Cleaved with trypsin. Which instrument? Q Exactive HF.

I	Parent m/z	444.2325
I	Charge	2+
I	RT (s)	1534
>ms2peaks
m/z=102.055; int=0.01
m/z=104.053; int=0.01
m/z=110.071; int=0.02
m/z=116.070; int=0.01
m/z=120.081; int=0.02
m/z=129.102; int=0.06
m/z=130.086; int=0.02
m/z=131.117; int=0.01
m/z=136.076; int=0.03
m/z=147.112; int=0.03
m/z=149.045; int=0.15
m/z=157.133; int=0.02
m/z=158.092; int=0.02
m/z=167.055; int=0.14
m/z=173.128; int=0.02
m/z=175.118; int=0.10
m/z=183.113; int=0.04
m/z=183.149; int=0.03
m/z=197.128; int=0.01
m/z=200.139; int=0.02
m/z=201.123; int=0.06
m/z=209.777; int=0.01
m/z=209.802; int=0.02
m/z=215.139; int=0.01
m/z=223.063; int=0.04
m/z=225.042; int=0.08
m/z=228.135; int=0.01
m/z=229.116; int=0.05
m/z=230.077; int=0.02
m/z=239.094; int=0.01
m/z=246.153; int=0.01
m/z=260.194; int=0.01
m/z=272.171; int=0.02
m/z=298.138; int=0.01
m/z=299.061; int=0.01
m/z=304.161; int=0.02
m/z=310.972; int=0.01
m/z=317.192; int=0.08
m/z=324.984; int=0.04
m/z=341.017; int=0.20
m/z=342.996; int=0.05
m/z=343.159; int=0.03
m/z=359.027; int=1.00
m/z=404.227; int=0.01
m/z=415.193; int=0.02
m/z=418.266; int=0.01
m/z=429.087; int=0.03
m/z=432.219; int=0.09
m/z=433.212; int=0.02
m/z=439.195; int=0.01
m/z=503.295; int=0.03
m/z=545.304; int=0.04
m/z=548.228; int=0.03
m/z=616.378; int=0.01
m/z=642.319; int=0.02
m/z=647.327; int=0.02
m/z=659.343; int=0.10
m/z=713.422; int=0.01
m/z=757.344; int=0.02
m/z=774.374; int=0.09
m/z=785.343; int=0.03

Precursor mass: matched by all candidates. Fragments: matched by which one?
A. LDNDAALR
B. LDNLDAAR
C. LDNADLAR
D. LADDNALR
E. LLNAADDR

B

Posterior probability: 99%
Fragment ions: [(175.118, "y1"), (659.343, "y6"), (774.374, "y7"), (432.219, "y4"), (317.192, "y3"), (201.123, "a2"), (229.116, "b2"), (545.304, "y5"), (343.159, "b3"), (757.344, "y7-NH3"), (642.319, "b6"), (158.092, "y1-NH3"), (415.193, "y4-NH3"), (246.153, "y2")]